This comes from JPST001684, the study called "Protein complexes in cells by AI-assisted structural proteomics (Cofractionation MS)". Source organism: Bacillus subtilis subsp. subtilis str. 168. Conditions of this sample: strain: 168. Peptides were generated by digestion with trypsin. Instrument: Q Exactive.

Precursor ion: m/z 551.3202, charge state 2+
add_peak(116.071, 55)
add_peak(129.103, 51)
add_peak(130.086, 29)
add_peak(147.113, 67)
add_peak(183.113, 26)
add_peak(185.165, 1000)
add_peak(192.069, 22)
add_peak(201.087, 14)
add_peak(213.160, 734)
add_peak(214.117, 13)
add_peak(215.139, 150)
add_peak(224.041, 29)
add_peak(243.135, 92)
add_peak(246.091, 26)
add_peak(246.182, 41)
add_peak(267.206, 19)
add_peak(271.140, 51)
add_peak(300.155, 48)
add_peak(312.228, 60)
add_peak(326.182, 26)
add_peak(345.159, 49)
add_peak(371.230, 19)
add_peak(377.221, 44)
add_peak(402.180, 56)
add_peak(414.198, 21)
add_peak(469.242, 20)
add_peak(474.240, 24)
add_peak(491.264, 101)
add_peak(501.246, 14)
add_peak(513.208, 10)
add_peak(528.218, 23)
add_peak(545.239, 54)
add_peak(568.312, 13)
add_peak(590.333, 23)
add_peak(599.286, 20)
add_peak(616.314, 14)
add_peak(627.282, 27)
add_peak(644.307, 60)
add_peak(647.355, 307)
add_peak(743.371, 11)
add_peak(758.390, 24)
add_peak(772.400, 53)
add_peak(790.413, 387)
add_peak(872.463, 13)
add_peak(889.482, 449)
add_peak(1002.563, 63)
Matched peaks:
129.103: y1-H2O+
130.086: y1-NH3+
147.113: y1+
185.165: a2+
201.087: int. E(me)G
213.160: b2+
214.117: int. VN
215.139: int. VE(me)-CO
243.135: int. VE(me)
246.091: int. NM
246.182: y2+
271.140: int. GVN
300.155: int. VE(me)G
312.228: b3+
345.159: int. VNM
377.221: y3+
402.180: int. GVNM
414.198: int. E(me)GVN
474.240: y4-NH3+
491.264: y4+
590.333: y5+
647.355: y6+
772.400: y7-H2O+
790.413: y7+
889.482: y8+
1002.563: y9+
Ranked matches:
1. VLVE(me)GVNMVK	very likely, 90%
Error: -0.5 ppm | Share of listed intensity explained: 89% | Backbone bonds with an ion: 9 of 9 | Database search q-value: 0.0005 | Source protein: Large ribosomal subunit protein uL24 (rplX, P0CI78) | Residues: 33-42 | Observed mass: 1100.626 Da